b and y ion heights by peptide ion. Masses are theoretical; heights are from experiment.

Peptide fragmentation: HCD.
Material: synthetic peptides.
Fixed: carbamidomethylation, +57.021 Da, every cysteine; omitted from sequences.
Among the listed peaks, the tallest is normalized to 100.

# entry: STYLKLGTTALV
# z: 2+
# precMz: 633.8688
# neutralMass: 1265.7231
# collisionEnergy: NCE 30
ProductMz | RelativeIntensity % | Annotation
118.086 | 22 | y1
189.087 | 57 | b2
231.170 | 90 | y2
302.207 | 5 | y3
352.150 | 35 | b3
432.745 | 3 | b8^2
465.234 | 26 | b4
483.269 | 13 | b9^2
518.787 | 17 | b10^2
561.324 | 14 | y6
575.329 | 2 | b11^2
593.329 | 8 | b5
674.408 | 5 | y7
706.413 | 16 | b6
763.435 | 7 | b7
802.503 | 32 | y8
864.483 | 12 | b8
915.587 | 21 | y9
965.530 | 21 | b9
1036.567 | 100 | b10
1078.651 | 24 | y10
1149.651 | 15 | b11
//

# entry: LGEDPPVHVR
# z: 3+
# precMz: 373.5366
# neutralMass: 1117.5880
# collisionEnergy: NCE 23
ProductMz | RelativeIntensity % | Annotation
171.113 | 7 | b2
175.119 | 2 | y1
274.187 | 1 | y2
300.155 | 2 | b3
304.187 | 4 | y5^2
352.714 | 100 | y6^2
410.227 | 10 | y7^2
411.246 | 6 | y3
415.182 | 7 | b4
474.749 | 4 | y8^2
503.259 | 38 | y9^2
510.315 | 2 | y4
512.235 | 1 | b5
607.367 | 13 | y5
704.420 | 11 | y6
819.447 | 3 | y7
//

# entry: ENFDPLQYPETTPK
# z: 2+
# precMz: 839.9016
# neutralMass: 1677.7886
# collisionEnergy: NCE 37
ProductMz | RelativeIntensity % | Annotation
147.113 | 11 | y1
244.093 | 56 | b2
244.166 | 71 | y2
345.213 | 20 | y3
391.161 | 6 | b3
446.261 | 18 | y4
506.188 | 3 | b4
575.304 | 4 | y5
587.311 | 3 | y10^2
603.241 | 1 | b5
672.356 | 100 | y6
716.325 | 2 | b6
835.420 | 40 | y7
844.384 | 2 | b7
963.478 | 13 | y8
1076.562 | 7 | y9
1173.615 | 27 | y10
1288.642 | 4 | y11
//

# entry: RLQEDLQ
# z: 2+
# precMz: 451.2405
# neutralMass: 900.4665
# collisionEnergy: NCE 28
ProductMz | RelativeIntensity % | Annotation
147.076 | 49 | y1
260.160 | 6 | y2
270.192 | 5 | b2
321.664 | 2 | b5^2
398.251 | 12 | b3
527.294 | 8 | b4
642.321 | 100 | b5
755.405 | 56 | b6
//

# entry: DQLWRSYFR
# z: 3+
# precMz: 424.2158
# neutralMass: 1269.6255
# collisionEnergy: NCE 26
ProductMz | RelativeIntensity % | Annotation
175.119 | 3 | y1
244.093 | 18 | b2
322.187 | 6 | y2
357.177 | 1 | b3
364.696 | 14 | y5^2
457.735 | 53 | y6^2
485.251 | 2 | y3
514.277 | 100 | y7^2
572.283 | 7 | y4
578.307 | 4 | y8^2
//